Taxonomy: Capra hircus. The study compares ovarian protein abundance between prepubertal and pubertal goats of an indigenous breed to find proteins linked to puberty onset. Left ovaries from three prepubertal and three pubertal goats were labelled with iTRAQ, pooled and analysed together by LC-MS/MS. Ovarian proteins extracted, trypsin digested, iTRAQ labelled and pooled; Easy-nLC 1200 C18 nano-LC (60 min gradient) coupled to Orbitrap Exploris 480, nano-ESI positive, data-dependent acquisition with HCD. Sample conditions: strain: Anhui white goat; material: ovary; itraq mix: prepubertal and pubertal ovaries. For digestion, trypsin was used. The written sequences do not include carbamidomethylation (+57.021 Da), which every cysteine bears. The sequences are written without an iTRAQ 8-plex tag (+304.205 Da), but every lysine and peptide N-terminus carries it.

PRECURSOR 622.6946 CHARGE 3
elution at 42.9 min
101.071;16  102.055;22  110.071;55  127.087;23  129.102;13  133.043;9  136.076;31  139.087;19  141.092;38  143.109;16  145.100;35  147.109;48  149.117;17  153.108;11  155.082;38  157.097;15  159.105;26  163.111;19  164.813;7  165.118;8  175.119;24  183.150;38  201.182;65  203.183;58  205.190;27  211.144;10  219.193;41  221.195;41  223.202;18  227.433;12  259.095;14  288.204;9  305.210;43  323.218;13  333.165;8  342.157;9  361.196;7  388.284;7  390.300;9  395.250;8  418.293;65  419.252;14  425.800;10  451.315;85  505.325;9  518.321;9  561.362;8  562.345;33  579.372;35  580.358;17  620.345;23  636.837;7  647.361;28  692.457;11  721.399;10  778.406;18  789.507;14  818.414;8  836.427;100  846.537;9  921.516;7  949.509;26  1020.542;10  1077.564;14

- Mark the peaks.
  836.427 (b5), 451.315 (y1), 418.293 (b1), 305.210 (intact tag), 579.372 (y2), 562.345 (y2-NH3), 949.509 (b6), 620.345 (b3), 101.071 (immonium Q), 1077.564 (b8), 789.507 (y4), 692.457 (y3), 1020.542 (b7), 721.399 (b4), 505.325 (b2), 390.300 (a1), 818.414 (b5-H2O), 561.362 (y2-H2O), 921.516 (a6)

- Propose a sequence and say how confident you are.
  LSDTDLAGPLQK, probability 99%

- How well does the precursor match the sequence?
  The theoretical m/z is 622.6979, which gives an error of -5.3 ppm.

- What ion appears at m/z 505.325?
  m/z 505.325 represents b2, namely the first 2 residues (LS), charge 1+.

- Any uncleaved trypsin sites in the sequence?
  The peptide contains none.

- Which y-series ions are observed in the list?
  y1, y2, y3 and y4.